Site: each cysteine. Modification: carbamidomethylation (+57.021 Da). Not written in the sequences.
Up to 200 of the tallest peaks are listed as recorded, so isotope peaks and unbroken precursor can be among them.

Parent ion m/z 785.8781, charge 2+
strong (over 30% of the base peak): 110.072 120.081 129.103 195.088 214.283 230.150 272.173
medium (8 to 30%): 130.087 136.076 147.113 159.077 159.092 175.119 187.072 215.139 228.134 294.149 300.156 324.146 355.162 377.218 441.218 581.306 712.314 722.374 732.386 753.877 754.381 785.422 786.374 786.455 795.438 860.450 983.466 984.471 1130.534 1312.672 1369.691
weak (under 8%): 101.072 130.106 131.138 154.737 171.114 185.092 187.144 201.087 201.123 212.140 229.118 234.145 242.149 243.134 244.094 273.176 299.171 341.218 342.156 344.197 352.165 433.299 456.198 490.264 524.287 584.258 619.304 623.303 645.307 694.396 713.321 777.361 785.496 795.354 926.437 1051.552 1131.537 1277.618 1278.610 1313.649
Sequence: HGFNQQTLGFFM[+15.9949]K, 99%
Monoisotopic mass: 1569.7398 Da | Matched intensity: 60% | Bond coverage: 10 of 12 | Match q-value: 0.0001 | Protein: CAAX prenyl protease 1 homolog (ZMPSTE24, O75844) | Location: 153-165 | Species: Homo sapiens | Precursor neutral mass: 1569.742 Da
Annotated peaks:
- 120.081: F immonium
- 110.072: H immonium
- 195.088: b2
- 129.103: y1-H2O
- 230.150: y2-CH4SO
- 147.113: y1
- 294.149: y2
- 1130.534: b10
- 324.146: b3-H2O
- 983.466: b9
- 753.877: prec-CH4SO++
- 130.087: y1-NH3
- 441.218: y3
- 754.381: prec-CH4SO++ iso1
- 377.218: y3-CH4SO
- 1369.691: y12-CH4SO
- 215.139: TL internal
- 795.438: y7-CH4SO
- 712.314: b6
- 984.471: b9 iso1
- 1312.672: y11-CH4SO
- 581.306: y5-CH4SO
- 795.354: b7-H2O
- 101.072: Q immonium
- 645.307: y5
- 187.144: TL-CO internal
- 352.165: GFF internal
- 456.198: b4
- 713.321: b6 iso1
- 1051.552: y9-CH4SO
- 584.258: b5
- 524.287: y4-CH4SO
- 1278.610: b11 iso1
- 342.156: b3
- 171.114: LG internal
- 694.396: y6-CH4SO
- 130.106: y1-H2O iso1
- 1131.537: b10 iso1
- 777.361: prec-NH3++
- 1277.618: b11

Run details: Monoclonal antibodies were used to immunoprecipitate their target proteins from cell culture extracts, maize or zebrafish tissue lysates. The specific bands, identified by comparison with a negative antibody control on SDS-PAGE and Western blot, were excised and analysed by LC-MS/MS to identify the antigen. Sample conditions: material: SDS-PAGE gel band of immunoprecipitate; treatment: immunoprecipitation with monoclonal antibody; extract: antibody pull-down, in-gel digest. Proteins were proteolysed with trypsin. Fragmentation technique: HCD.